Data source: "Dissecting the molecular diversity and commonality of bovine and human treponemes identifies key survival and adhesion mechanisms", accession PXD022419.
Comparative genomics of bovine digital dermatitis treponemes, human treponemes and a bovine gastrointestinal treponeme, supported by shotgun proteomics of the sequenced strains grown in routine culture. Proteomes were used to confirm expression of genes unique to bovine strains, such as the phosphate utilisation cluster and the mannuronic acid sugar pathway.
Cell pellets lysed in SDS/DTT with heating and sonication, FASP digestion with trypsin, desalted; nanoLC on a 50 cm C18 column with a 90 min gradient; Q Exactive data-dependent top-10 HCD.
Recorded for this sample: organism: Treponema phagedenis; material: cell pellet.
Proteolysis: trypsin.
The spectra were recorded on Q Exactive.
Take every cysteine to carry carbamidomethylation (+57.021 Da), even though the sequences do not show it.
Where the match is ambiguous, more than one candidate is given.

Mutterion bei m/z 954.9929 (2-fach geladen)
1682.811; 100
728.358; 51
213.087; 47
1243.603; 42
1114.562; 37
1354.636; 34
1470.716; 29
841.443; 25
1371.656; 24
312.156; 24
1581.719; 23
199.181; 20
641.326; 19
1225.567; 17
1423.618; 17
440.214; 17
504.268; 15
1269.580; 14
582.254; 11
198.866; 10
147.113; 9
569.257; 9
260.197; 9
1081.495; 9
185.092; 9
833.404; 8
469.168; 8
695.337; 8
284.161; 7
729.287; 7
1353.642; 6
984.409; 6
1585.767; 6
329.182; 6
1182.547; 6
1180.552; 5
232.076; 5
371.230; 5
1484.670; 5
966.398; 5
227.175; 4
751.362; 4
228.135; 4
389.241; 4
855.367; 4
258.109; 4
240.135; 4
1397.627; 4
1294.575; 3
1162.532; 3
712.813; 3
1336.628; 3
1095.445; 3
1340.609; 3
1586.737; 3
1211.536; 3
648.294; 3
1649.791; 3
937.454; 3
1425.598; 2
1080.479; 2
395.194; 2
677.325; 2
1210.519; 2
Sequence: LLPDVQECILSHDELK
Match confidence: 99%
Chemical formula: C83H137N21O28S
Theoretical neutral mass: 1907.9663 Da
Precursor mass error: +2.6 ppm
Bonds covered: 13 of 15
Source protein: D-ribose pyranase (rbsD, A0AAE6IWC7)
Residues the ladder does not order: C8-I9
Peak identities: 1682.81: y14, 728.36: y6, 213.09: int. PD, 1243.60: y10, 1114.56: y9, 1354.64: y11-NH3, 1470.72: y12, 841.44: y7, 1371.66: y11, 312.16: int. PDV, 199.18: a2, 641.33: y5, 440.21: int. PDVQ, 504.27: y4, 147.11: y1, 569.26: int. PDVQE, 260.20: y2, 185.09: int. PD-CO, 833.40: y14-NH3^2, 469.17: int. SHDE, 729.29: int. PDVQEC, 1353.64: y11-H2O, 1585.77: y13, 371.23: y3-H2O, 227.18: b2, 228.14: int. VQ, 389.24: y3, 258.11: int. QE, 1649.79: b14, 937.45: b8-H2O, 677.33: y11-H2O^2